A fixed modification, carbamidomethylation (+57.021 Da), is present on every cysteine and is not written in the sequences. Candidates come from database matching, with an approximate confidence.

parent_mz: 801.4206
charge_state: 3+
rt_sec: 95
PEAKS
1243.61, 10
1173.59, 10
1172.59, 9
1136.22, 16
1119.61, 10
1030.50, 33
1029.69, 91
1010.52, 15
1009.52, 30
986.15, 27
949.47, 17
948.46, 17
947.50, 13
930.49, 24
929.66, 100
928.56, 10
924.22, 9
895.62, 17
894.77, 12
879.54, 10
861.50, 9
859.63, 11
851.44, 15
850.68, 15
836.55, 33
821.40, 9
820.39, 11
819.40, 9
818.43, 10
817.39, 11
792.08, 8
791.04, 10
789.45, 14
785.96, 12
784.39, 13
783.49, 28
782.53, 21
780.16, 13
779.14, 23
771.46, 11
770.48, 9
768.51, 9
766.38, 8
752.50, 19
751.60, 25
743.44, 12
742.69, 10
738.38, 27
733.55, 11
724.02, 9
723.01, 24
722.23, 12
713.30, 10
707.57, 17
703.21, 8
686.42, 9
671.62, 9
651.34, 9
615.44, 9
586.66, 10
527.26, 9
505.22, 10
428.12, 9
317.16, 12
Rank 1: MGGVSLWDLTVAYPVTSHLTVR
Estimated confidence: almost certain, 99%
Precursor mass error: -2.7 ppm | Share of listed intensity explained: 35% | Bond coverage: 9 of 21 | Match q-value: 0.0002 | Measured neutral mass: 2401.240 Da | Order not fixed by the main ion series: G2-V4, L9-V11, P14-R22
Identified fragments: {"1009.52": "y9", "1172.59": "y10", "1243.61": "y11", "779.14": "y14++", "836.55": "y15++", "929.66": "y16++", "986.15": "y17++", "1029.69": "y18++", "1136.22": "y21++", "527.26": "b6-H2O", "713.30": "b7-H2O or y13-H2O++", "1010.52": "y9 isotope"}

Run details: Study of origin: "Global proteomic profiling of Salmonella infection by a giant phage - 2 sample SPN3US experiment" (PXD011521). Protease for the digest: trypsin. Instrument | LTQ Orbitrap Velos. Fragments were measured at unit resolution, so match them within 0.5 m/z.